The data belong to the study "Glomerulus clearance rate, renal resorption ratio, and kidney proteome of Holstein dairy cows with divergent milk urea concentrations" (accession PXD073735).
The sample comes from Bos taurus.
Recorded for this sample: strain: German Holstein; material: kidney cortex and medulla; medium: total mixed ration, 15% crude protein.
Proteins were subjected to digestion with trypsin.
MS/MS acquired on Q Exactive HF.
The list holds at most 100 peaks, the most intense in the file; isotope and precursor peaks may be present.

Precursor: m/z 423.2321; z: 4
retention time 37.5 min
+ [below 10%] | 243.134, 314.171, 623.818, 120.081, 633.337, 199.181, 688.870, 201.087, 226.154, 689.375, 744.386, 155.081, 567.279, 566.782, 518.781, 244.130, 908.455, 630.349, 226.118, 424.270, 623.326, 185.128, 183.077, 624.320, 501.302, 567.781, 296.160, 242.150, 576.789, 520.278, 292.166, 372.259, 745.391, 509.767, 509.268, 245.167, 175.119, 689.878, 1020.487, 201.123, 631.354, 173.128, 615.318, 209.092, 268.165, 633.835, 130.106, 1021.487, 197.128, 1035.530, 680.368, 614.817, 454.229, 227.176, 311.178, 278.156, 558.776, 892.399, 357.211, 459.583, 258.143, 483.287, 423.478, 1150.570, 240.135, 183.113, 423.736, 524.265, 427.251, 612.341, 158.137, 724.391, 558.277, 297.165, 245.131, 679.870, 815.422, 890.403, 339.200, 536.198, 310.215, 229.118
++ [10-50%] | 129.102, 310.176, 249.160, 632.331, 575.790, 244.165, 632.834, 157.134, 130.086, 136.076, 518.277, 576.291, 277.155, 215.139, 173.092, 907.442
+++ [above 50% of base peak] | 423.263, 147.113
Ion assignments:
  147.113 y1+ +K
  244.165 y2+ +P
  372.259 y3+ +K
  501.302 y4+ +E
  630.349 y5+ +E
  744.386 y6+ +N
  907.442 y7+ +Y
  454.229 y7++
  518.277 y8++ +K
  1150.570 y9+ +D
  575.790 y9++
  632.331 y10++ +L
  688.870 y11++ +L
  459.583 y11+++
  724.391 y12++ +A
  243.134 b2+ +IQ(+0.98)
  314.171 b3+ +A
  427.251 b4+ +L
  129.102 y1-H2O+
  130.086 y1-NH3+
  226.154 y2-H2O+
  483.287 y4-H2O+
  242.150 y4-H2O++
  509.268 y8-H2O++
  509.767 y8-NH3++
  566.782 y9-H2O++
  567.279 y9-NH3++
  623.326 y10-H2O++
  623.818 y10-NH3++
  679.870 y11-H2O++
  296.160 b3-H2O+
  215.139 a2+
  157.134 int(AL-CO)
  173.092 int(Q(+0.98)A-CO)
  185.128 int(AL)
  199.181 int(LL-CO)
  201.087 int(Q(+0.98)A)
  201.123 int(LD-CO)
  227.176 int(LL)
  229.118 int(LD)
  240.135 int(EK-H2O)
  244.130 int(DK)
  258.143 int(EK)
  292.166 int(KY)
  357.211 int(LDK)
  520.278 int(LDKY)
  536.198 int(YNEE)
  136.076 immonium Y
  130.106 y1-H2O+ isotope
  158.137 int(AL-CO) isotope
  245.167 y2+ isotope
  297.165 b3-H2O+ isotope
  518.781 y8++ isotope
  567.781 y9-NH3++ isotope
  576.291 y9++ isotope
  576.789 y9++ 2nd isotope
  624.320 y10-NH3++ isotope
  631.354 y5+ isotope
  632.834 y10++ isotope
  633.337 y10++ 2nd isotope
  633.835 y10++ 3rd isotope
  680.368 y11-H2O++ isotope
  689.375 y11++ isotope
  689.878 y11++ 2nd isotope
  745.391 y6+ isotope
Putative peptide: IQ(+0.98)ALLDKYNEEKPK (high)
Formula: C76H124N18O25; Theoretical neutral mass: 1688.8985 Da; Mass error: +0.5 ppm; Share of listed intensity explained: 66%; Bonds covered: 12 of 13; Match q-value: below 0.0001; Protein's organism: Bos taurus; Order not fixed by the main ion series: I1-Q2